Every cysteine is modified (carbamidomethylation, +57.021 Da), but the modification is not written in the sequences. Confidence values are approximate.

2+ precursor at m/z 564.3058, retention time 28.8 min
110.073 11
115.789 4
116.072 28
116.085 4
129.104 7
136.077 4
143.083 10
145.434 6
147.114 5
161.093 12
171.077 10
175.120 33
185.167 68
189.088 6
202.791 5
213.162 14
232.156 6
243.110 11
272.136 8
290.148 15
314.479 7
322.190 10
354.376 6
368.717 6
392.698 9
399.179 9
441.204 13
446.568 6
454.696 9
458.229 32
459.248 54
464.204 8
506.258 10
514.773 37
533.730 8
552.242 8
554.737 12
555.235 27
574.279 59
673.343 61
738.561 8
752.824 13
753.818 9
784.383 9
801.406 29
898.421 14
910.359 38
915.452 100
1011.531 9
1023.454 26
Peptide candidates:
1. VLNQVDHFR | 99%
PTMs: none | Molecular formula: C50H78N16O14 | Theoretical neutral mass: 1126.5883 Da | Precursor mass error: +7.7 ppm | Share of listed intensity explained: 61%
Peak annotations:
mz,ion
110.07,H immonium
175.12,y1
185.17,a2
213.16,b2
243.11,internal-NQ
322.19,y2
392.70,y6-NH3(2+)
458.23,y7(2+)
459.25,y3
506.26,y8-NH3(2+)
514.77,y8(2+)
574.28,y4
673.34,y5
784.38,y6-NH3
801.41,y6
898.42,y7-NH3
915.45,y7

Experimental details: The sample originates from Homo sapiens. The fragmentation method was HCD.